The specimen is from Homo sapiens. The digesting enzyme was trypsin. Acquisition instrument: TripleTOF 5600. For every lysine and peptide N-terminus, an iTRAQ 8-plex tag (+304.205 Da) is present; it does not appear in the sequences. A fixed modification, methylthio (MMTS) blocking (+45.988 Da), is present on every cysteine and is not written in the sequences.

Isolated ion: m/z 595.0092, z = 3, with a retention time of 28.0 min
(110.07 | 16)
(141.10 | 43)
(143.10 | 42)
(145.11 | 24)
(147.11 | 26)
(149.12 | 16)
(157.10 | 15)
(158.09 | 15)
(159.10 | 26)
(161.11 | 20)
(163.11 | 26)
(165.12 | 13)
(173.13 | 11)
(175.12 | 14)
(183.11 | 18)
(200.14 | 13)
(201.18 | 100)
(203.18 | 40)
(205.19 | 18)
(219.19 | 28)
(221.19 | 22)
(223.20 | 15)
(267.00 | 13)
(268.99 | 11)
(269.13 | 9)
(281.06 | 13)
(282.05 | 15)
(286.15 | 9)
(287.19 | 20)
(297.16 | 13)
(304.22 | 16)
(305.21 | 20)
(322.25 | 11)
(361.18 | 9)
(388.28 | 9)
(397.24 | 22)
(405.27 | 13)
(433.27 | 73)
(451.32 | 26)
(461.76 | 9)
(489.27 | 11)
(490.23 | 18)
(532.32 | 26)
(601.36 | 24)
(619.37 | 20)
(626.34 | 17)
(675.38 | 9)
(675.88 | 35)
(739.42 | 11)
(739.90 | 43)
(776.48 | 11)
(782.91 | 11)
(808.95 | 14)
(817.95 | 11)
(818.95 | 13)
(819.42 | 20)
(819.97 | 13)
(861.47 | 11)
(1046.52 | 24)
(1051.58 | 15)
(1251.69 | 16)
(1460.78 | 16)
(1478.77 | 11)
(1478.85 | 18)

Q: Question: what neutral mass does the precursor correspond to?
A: The m/z less the proton mass (1.00728), all multiplied by 3, is 1782.006 Da.

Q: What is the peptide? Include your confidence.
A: QVSIEEGERK
Reliability: 99%

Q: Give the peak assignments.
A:
whole tag 305.21
y4++ 397.24
a1 405.27
b1 433.27
y1 451.32
y5++ 461.76
b3-H2O 601.36
b3 619.37
y8++ 626.34
y9++ 675.88
y6 1051.58
y8 1251.69

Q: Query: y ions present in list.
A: y1, y4, y5, y6, y8 and y9.

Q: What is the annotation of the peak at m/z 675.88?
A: m/z 675.88 is labelled y9++, which refers to the last 9 residues (VSIEEGERK), charge 2+.

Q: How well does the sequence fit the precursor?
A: m/z (calc) = 595.0105; error = -2.2 ppm.